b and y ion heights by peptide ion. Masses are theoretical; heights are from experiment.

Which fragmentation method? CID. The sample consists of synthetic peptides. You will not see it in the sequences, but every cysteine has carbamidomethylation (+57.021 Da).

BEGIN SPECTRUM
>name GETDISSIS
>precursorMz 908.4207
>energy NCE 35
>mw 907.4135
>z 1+
peak_mz,Abundance,label
403.146,1,b(4)
506.282,1,y(5)
516.230,11,b(5)
603.262,6,b(6)
690.294,13,b(7)
722.357,2,y(7)
803.378,100,b(8)
END SPECTRUM

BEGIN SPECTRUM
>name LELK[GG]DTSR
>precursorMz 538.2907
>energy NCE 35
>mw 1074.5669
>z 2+
peak_mz,Abundance,label
175.119,2,y(1)
243.134,28,b(2)
262.151,4,y(2)
356.218,9,b(3)
357.195,1,b(5)++
360.685,6,y(5)++
363.199,16,y(3)
417.227,100,y(6)++
478.226,39,y(4)
481.749,19,y(7)++
598.356,13,b(4)
713.383,7,b(5)
720.363,35,y(5)
814.430,3,b(6)
833.448,48,y(6)
901.463,2,b(7)
962.490,3,y(7)
END SPECTRUM

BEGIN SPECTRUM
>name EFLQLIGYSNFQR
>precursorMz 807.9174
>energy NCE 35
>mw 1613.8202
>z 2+
peak_mz,Abundance,label
277.118,1,b(2)
303.178,3,y(2)
390.202,3,b(3)
450.246,5,y(3)
518.261,3,b(4)
564.289,13,y(4)
613.320,21,y(10)++
631.345,17,b(5)
651.321,34,y(5)
669.862,6,y(11)++
743.396,2,y(12)++
744.429,37,b(6)
814.384,13,y(6)
871.406,100,y(7)
964.514,18,b(8)
984.490,32,y(8)
1051.546,7,b(9)
1097.574,14,y(9)
1165.589,2,b(10)
1225.632,5,y(10)
1312.657,3,b(11)
1440.716,3,b(12)
END SPECTRUM

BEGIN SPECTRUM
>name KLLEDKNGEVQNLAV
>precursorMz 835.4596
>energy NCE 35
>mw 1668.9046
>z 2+
peak_mz,Abundance,label
355.270,4,b(3)
416.250,1,y(4)
484.313,7,b(4)
544.309,5,y(5)
563.809,3,b(10)++
599.340,18,b(5)
627.838,5,b(11)++
643.377,5,y(6)
658.328,2,y(12)++
684.859,16,b(12)++
714.870,5,y(13)++
727.435,33,b(6)
741.402,47,b(13)++
771.412,9,y(14)++
772.420,3,y(7)
776.920,100,b(14)++
841.478,2,b(7)
898.499,3,b(8)
943.484,2,y(9)
1027.542,16,b(9)
1071.579,14,y(10)
1126.610,23,b(10)
1186.606,10,y(11)
1254.669,16,b(11)
1315.649,4,y(12)
1368.712,2,b(12)
1428.733,6,y(13)
1541.817,2,y(14)
END SPECTRUM

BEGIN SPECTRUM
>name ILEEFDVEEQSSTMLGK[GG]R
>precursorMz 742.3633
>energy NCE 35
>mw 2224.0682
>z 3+
peak_mz,Abundance,label
227.175,7,b(2)
356.218,4,b(3)
410.229,2,y(6)++
417.257,3,y(2)
453.745,1,y(7)++
474.278,13,y(3)
485.261,5,b(4)
497.261,3,y(8)++
561.290,2,y(9)++
587.362,9,y(4)
625.812,4,y(10)++
632.329,5,b(5)
690.333,12,y(11)++
718.403,6,y(5)
797.380,19,y(13)++
819.451,3,y(6)
846.424,4,b(7)
870.915,35,y(14)++
906.483,3,y(7)
935.436,38,y(15)++
975.467,3,b(8)
993.515,4,y(8)
999.957,100,y(16)++
1025.985,3,b(17)++
1056.499,18,y(17)++
1121.573,1,y(9)
END SPECTRUM

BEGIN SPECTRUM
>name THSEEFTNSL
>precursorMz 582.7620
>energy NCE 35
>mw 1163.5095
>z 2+
peak_mz,Abundance,label
219.134,10,y(2)
239.114,3,b(2)
333.177,6,y(3)
416.677,9,b(7)++
434.225,11,y(4)
455.188,4,b(4)
473.699,6,b(8)++
517.215,100,b(9)++
710.336,2,y(6)
731.299,29,b(6)
832.347,19,b(7)
926.410,1,y(8)
946.390,21,b(8)
1033.422,9,b(9)
END SPECTRUM